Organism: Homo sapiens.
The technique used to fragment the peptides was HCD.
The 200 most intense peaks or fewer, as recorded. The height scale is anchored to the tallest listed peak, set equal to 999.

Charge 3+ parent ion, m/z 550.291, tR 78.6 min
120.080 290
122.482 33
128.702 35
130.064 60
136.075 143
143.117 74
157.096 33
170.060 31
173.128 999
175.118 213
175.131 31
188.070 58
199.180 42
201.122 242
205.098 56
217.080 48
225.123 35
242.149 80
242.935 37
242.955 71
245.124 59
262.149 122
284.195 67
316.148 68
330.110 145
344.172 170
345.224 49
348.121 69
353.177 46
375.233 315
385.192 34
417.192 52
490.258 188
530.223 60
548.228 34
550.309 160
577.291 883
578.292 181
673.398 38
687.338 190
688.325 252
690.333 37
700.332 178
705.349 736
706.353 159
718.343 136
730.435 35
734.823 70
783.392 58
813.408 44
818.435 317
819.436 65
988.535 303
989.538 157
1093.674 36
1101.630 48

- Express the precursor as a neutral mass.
  It is 1647.851 Da, since (m/z − 1.00728) × 3 gives that value.

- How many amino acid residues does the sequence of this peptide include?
  It has 15 residues.

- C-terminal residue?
  Arginine (R)

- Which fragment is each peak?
  173.128 a2 | 577.291 y5 | 705.349 y6 | 818.435 y7 | 375.233 y3 | 988.535 y9 | 688.325 y6-17 | 201.122 b2 | 175.118 y1 | 687.338 y6-18 | 490.258 y4 | 578.292 y5 isotope | 700.332 b7-18 | 344.172 y6-18^2+ | 706.353 y6 isotope | 989.538 y9 isotope | 330.110 DTM-18 internal | 718.343 b7 | 262.149 y2 | 242.149 LQ internal | 348.121 DTM internal | 316.148 b3 | 284.195 LGL internal | 819.436 y7 isotope | 530.223 b5-18 | 245.124 y2-17 | 417.192 b4 | 1101.630 y10 | 217.080 DT internal | 353.177 y6^2+ | 813.408 b8-18

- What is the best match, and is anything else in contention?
  SLDTMLGLLQSDLSR
Confidence: 0.99